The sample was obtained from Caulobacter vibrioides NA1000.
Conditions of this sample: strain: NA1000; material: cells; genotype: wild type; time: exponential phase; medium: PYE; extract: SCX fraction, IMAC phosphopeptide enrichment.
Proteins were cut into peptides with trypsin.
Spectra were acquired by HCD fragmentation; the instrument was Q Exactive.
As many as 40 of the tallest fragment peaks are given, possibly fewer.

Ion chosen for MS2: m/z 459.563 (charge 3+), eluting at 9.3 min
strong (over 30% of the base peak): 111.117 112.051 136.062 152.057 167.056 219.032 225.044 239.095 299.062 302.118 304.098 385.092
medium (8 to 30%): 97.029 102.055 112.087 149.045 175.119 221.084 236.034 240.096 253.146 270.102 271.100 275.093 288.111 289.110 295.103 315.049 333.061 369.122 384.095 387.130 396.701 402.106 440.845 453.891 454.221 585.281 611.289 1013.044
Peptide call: RAMPEASESSRR (confidence 0.90)
Modifications: none | Calculated mass: 1375.6626 Da | Source protein: ABC transporter ATP-binding protein (CCNA_01769, A0A0H3C913) | Protein positions: 398-409 | Species: Caulobacter vibrioides | Precursor neutral mass: 1375.667 Da | Order taken from the database: R1-E5, A6-E8, S9-R11
What each peak is: 175.119 -> y1, 253.146 -> y4^2+, 396.701 -> y7^2+, 585.281 -> b5, 453.891 -> parent-17^3+, 102.055 -> imm(E), 112.087 -> imm(R-17)